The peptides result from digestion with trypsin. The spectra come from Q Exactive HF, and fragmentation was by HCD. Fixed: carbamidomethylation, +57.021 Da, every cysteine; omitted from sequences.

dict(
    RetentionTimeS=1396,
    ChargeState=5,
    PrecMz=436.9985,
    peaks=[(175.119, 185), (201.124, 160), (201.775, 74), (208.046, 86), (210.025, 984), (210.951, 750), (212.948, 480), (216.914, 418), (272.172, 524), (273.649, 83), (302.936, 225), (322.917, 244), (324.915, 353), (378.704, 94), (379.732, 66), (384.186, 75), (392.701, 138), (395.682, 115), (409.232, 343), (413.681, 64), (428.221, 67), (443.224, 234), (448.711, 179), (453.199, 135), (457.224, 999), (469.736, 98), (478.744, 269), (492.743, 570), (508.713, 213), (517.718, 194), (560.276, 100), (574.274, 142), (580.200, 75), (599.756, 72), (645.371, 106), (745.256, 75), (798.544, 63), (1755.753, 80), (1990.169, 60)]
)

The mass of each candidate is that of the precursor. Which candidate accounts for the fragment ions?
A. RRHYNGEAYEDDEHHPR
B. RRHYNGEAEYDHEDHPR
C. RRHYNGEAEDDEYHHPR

Option: A; peptide: RRHYNGEAYEDDEHHPR.

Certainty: 0.99
Explained peaks: 457.22: b7^2 | 492.74: b8^2 | 272.17: y2 | 409.23: y3 | 508.71: y8-H2O^2 | 517.72: y8^2 | 175.12: y1 | 448.71: b7-NH3^2 | 574.27: b9^2 | 392.70: b6^2 | 453.20: y7^2 | 395.68: y6^2 | 273.65: y4^2 | 384.19: b6-NH3^2